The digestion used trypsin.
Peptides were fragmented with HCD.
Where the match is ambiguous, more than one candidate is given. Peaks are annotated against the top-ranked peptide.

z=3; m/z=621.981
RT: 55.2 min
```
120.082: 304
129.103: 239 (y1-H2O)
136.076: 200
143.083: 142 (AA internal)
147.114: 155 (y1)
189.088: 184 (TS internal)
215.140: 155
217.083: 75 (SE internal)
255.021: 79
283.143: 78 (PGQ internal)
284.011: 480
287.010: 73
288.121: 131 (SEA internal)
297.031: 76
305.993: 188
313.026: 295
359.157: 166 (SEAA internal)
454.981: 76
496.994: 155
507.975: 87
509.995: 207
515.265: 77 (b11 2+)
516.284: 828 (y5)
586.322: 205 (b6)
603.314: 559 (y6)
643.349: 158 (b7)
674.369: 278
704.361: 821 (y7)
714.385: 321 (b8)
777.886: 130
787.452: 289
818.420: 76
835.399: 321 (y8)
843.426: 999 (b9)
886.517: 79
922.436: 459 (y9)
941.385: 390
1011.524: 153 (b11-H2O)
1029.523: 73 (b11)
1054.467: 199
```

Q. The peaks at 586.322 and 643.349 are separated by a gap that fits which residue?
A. Gap 57.027: glycine (G), residue mass 57.021.

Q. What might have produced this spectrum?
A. KSEAAVGAEVSMTSPGQSK (very strong)

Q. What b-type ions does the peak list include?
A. b6, b7, b8, b9 and b11.

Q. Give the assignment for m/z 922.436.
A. m/z 922.436 is identified as y9, representing the last 9 residues (SMTSPGQSK), charge 1+.